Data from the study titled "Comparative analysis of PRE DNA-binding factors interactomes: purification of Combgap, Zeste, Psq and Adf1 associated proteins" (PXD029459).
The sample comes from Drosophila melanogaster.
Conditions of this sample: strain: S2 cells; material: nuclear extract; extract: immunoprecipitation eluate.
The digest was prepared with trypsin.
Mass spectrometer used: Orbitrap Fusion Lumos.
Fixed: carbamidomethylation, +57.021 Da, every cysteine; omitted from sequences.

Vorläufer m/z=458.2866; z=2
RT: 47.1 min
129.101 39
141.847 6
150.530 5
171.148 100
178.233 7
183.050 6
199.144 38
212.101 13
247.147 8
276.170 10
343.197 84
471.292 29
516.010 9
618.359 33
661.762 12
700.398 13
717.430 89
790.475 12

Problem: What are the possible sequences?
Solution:
1. VVVFKPNL (prob. 99%)

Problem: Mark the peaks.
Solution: 171.15 is a2 | 199.14 is b2 | 212.10 is internal PN | 276.17 is internal FK | 343.20 is y3 | 471.29 is y4 | 618.36 is y5 | 700.40 is y6-NH3 | 717.43 is y6

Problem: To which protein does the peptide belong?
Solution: Single-stranded DNA-binding protein, mitochondrial (mtSSB, P54622), residues 88 to 95.

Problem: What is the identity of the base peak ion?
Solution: What appears at m/z 171.148 is a2, namely the first 2 residues (VV), charge 1+, minus CO.